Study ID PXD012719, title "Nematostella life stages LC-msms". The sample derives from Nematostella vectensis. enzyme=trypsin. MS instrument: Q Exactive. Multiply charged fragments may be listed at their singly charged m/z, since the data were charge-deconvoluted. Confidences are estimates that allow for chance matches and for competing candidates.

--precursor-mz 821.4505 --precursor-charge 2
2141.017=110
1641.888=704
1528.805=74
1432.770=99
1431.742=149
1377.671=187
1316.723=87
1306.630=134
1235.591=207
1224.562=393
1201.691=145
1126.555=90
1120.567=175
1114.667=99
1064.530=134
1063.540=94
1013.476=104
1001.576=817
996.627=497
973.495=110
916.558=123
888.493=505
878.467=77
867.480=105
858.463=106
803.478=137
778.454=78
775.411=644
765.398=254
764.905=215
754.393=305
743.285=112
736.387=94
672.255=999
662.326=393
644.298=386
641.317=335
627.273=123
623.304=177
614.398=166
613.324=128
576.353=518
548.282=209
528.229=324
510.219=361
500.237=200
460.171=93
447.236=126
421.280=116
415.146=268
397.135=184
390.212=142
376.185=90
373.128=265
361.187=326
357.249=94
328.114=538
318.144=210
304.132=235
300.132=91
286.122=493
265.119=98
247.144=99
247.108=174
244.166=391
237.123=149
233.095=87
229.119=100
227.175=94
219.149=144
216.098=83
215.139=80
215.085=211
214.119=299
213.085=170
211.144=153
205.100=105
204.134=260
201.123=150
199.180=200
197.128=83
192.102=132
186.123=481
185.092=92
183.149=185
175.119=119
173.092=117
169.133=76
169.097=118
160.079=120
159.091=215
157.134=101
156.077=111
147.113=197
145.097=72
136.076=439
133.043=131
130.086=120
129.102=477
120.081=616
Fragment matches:
* 129.102 = y1-H2O
* 130.086 = y1-NH3
* 147.113 = y1
* 159.091 = imm. W
* 183.149 = a2
* 186.123 = y2-H2O
* 204.134 = y2
* 211.144 = b2
* 328.114 = int(PDD)
* 390.212 = y3
* 415.146 = int(PDDS)
* 447.236 = y4
* 500.237 = a5
* 510.219 = b5-H2O
* 528.229 = b5
* 548.282 = y5
* 623.304 = b6-H2O
* 641.317 = b6
* 662.326 = y6
* 736.387 = b7-H2O
* 754.393 = b7
* 764.905 = y14 2+
* 775.411 = y7
* 867.480 = b8
* 888.493 = y8
* 1001.576 = y9
* 1114.667 = y10
* 1201.691 = y11
* 1316.723 = y12
* 1431.742 = y13
* 1528.805 = y14
* 1641.888 = prec
Candidate peptides:
  IPDDSILLLNTGWGK: probable
Monoisotopic mass: 1640.8774 Da
Precursor error: +5.5 ppm
Share of listed intensity explained: 42%
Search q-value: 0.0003
Order not shown by the fragments: none